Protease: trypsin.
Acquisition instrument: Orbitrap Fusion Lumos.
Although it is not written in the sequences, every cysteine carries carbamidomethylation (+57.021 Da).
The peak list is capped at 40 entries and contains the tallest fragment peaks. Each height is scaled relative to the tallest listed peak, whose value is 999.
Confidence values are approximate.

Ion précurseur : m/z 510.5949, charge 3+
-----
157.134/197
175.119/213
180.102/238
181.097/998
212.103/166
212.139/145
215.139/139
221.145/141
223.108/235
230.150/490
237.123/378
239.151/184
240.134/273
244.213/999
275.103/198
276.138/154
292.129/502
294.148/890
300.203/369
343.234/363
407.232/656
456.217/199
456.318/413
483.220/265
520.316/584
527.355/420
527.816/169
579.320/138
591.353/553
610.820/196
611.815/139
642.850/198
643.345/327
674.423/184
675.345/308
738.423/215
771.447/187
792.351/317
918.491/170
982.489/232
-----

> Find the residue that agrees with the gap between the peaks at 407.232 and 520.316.
The spacing of 113.084 matches leucine or isoleucine (L/I), whose residue mass is 113.084.

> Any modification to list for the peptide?
Yes. Modification entry: oxidation on M11.

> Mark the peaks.
ion	m/z
y2-CH4SO+	230.150
b2-NH3+	275.103
y2-H2O+	276.138
b2+	292.129
y2+	294.148
y3-CH4SO+	343.234
y3+	407.232
y4-CH4SO+	456.318
y4+	520.316
y5-CH4SO+	527.355
y5+	591.353
y10-H2O++	610.820
y6-CH4SO+	674.423
y11-NH3++	675.345
y6+	738.423
b6+	792.351
y8-CH4SO+	918.491
y8+	982.489

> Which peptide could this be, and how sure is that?
YQQKDEFALLM(+15.99)K
Reliability: 99%

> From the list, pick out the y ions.
y2, y3, y4, y5, y6 and y8.

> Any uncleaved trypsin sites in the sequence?
1: after K4.

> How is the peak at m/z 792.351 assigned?
The peak at m/z 792.351 comes from b6+, that is, the first 6 residues (YQQKDE), charge 1+.